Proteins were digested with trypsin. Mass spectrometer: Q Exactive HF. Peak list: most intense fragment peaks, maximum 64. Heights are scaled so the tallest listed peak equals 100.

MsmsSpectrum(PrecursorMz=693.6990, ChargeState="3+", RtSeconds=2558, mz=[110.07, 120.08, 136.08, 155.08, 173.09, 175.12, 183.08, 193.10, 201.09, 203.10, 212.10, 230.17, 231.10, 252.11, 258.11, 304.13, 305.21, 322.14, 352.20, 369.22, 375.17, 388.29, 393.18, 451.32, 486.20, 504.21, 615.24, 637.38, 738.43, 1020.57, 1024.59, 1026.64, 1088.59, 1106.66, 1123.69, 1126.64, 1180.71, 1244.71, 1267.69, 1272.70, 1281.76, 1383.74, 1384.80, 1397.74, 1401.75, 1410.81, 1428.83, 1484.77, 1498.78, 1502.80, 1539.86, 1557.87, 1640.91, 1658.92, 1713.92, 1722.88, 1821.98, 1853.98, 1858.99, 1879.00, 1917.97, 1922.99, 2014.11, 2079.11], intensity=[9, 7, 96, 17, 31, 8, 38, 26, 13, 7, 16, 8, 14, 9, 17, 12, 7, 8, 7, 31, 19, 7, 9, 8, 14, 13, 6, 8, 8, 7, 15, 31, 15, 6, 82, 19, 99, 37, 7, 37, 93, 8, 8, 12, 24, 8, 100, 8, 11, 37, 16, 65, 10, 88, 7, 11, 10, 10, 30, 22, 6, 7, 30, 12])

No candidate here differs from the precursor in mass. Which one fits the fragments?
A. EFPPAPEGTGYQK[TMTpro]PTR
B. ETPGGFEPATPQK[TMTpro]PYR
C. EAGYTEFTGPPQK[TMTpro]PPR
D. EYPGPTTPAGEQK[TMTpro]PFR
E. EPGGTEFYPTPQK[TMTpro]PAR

Candidate C.

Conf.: 0.99
Matched peaks:
120.08 imm F
136.08 imm Y
155.08 internal GP
173.09 a2+
175.12 y1+
183.08 b2-H2O+
201.09 b2+
203.10 internal TE-CO
231.10 internal TE
258.11 b3+
304.13 internal GYT-H2O
305.21 cleaved tag
322.14 internal GYT
352.20 y3-NH3+
369.22 y3+
393.18 internal AGYT
504.21 b5-H2O+
1026.64 y6+
1106.66 y7-NH3+
1123.69 y7+
1180.71 y8+
1281.76 y9+
1410.81 y10-H2O+
1428.83 y10+
1539.86 y11-H2O+
1557.87 y11+
1640.91 y12-H2O+
1658.92 y12+
1821.98 y13+
1879.00 y14+